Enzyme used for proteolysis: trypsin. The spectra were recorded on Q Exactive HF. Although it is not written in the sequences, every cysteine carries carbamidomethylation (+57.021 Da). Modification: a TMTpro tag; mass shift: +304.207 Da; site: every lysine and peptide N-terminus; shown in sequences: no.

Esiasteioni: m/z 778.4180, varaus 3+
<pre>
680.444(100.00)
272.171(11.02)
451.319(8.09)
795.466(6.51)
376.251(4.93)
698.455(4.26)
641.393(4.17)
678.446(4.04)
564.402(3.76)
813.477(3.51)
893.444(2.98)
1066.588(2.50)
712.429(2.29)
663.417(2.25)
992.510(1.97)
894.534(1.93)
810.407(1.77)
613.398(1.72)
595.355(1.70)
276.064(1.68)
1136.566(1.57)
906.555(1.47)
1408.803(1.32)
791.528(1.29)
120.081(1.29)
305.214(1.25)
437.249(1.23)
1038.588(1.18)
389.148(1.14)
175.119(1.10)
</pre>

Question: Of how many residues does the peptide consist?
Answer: 16 residues.

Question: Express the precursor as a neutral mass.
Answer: The neutral mass is 2332.232 Da, from (m/z − 1.00728) × 3.

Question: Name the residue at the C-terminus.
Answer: K (lysine).

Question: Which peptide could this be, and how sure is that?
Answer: APS(+79.97)VATVGSICDLNLK
Match probability: 99%
Competing matches: n/a

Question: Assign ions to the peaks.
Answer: tag ion = 305.214, b(1) = 376.251, int(ICD) = 389.148, y(1) = 451.319, y(2) = 564.402, b(4)-98 = 641.393, y(3) = 678.446, b(5)-98 = 712.429, y(4) = 791.528, b(5) = 810.407, b(6)-98 = 813.477, b(6)-18 = 893.444, y(5) = 906.555, b(7)-18 = 992.510, y(6) = 1066.588, b(9)-18 = 1136.566